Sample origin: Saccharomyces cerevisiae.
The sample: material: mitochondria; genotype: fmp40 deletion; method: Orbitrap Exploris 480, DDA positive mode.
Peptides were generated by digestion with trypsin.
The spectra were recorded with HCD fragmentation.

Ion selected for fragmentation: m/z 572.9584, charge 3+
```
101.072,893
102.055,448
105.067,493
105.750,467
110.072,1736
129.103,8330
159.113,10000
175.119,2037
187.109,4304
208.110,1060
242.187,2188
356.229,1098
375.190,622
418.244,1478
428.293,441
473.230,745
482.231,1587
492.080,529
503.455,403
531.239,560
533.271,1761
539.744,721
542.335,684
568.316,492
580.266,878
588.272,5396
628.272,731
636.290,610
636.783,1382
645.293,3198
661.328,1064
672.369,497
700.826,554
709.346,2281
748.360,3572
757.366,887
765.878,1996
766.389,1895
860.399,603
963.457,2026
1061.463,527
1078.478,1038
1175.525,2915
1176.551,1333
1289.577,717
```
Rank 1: SVLKNPDSQSQDKDR [99%]
Modifications: none
Chemical formula: C69H117N23O28
Monoisotopic mass: 1715.8438 Da
Matched intensity: 73%
Cleavages seen: 11 of 14
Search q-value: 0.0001
From protein: Altered inheritance of mitochondria protein 46, mitochondrial (AIM46, P38885)
Residues: 207-221
Species: Saccharomyces cerevisiae
Observed mass: 1715.853 Da
What each peak is: 101.072 = imm. Q | 159.113 = a2 | 175.119 = y1 | 187.109 = b2 | 242.187 = int. LK | 356.229 = int. LKN | 418.244 = y3 | 428.293 = b4 | 473.230 = y8-H2O^2+ | 482.231 = y8^2+ | 531.239 = y9-NH3^2+ | 533.271 = y4 | 539.744 = y9^2+ | 542.335 = b5 | 588.272 = y10^2+ | 636.290 = y11-H2O^2+ | 636.783 = y11-NH3^2+ | 645.293 = y11^2+ | 661.328 = y5 | 700.826 = y12-NH3^2+ | 709.346 = y12^2+ | 748.360 = y6 | 757.366 = y13-NH3^2+ | 765.878 = y13^2+ | 963.457 = y8 | 1061.463 = y9-NH3 | 1078.478 = y9 | 1175.525 = y10 | 1289.577 = y11